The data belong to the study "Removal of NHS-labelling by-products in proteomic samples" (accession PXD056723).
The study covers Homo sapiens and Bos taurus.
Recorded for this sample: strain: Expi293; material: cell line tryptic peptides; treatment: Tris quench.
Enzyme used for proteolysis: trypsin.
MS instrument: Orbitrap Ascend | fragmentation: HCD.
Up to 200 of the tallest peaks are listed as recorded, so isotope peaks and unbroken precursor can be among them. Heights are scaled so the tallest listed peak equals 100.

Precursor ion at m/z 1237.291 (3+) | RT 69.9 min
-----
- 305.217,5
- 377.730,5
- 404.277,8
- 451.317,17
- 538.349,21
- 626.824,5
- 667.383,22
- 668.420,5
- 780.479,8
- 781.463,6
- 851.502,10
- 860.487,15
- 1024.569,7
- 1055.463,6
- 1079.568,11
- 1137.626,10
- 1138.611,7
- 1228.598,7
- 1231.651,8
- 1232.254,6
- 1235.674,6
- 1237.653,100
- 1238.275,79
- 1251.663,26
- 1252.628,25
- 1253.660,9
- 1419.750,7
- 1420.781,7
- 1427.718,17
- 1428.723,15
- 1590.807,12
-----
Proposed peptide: [TMTpro]-VITNQYNNPAGLYSSENISNFNNALESK[TMTpro]
Confidence: 90%
Also possible: nothing close
Mods: a TMTpro tag on the N-terminus and a TMTpro tag on K28
Chemical formula: C150[13C]14H255N39[15N]4O54
Monoisotopic mass: 3708.8881 Da
Share of listed intensity explained: 35%
Bonds covered: 10 of 27
Precursor neutral mass: 3708.851 Da
Residues whose order the peaks leave open: I2-N7, P9-A10, G11-I18, S19-N23
Matched peaks: 451.32: y1 | 538.35: y2 | 667.38: y3 | 780.48: y4 | 851.50: y5 | 1427.72: y10 | 404.28: b1 | 1137.63: b7 | 1251.66: b8 | 1419.75: b10 | 1231.65: prec-NH3^3+ | 1428.72: y10 M+1